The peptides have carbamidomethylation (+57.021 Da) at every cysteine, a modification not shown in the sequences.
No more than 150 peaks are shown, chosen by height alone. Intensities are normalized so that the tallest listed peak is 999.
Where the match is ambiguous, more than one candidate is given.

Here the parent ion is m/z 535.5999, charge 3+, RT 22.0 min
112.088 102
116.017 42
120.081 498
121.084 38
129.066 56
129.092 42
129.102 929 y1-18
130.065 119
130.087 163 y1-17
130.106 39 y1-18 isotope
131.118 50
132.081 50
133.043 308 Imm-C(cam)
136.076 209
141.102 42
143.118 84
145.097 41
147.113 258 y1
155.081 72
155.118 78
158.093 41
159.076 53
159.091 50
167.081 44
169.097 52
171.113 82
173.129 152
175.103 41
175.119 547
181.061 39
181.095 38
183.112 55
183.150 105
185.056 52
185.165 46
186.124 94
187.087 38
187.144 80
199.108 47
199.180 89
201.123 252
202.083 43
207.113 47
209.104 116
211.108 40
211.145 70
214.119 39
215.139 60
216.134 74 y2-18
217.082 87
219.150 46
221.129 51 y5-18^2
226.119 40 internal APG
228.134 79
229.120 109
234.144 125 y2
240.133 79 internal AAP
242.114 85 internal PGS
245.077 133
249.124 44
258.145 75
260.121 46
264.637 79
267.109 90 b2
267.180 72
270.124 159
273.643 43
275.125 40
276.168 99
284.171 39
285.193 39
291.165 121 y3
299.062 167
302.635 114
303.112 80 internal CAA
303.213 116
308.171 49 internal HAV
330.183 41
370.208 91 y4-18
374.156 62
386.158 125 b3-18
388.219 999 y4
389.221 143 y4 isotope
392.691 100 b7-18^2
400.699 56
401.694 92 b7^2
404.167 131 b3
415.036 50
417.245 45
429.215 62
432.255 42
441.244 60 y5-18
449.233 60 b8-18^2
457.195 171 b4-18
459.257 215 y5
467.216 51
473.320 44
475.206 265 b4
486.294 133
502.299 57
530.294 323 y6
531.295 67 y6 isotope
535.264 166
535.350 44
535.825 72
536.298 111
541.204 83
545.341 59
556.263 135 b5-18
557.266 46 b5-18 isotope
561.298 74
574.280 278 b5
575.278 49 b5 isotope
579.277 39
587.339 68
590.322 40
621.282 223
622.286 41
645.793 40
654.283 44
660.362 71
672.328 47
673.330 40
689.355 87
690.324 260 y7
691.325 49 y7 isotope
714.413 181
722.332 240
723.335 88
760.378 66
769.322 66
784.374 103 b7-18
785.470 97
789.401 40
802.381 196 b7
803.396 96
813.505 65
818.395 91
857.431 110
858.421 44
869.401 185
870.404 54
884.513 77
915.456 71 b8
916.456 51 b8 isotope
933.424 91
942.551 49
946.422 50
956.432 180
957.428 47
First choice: EHHAVLDLCAAPGSK (99%)
Molecular formula: C68H109N21O22S; Mass error: +0.1 ppm; Matched intensity: 41%; Backbone bonds with an ion: 12 of 14; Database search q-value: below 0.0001; Source protein: tRNA (cytosine(34)-C(5))-methyltransferase (EmuJ_000210000, A0A087W1D2); Species: Echinococcus multilocularis; Precursor neutral mass: 1603.778 Da; Stretches of unproven order: E1-H2, L6-D7

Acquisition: Sample organism: Echinococcus multilocularis. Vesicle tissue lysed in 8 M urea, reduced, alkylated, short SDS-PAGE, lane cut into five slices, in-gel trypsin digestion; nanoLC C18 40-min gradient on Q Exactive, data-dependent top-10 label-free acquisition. Sample details: material: metacestode vesicle tissue; method: nanoLC C18, Q Exactive, data-dependent label-free. Protease used: trypsin. Note that fragmentation was by HCD.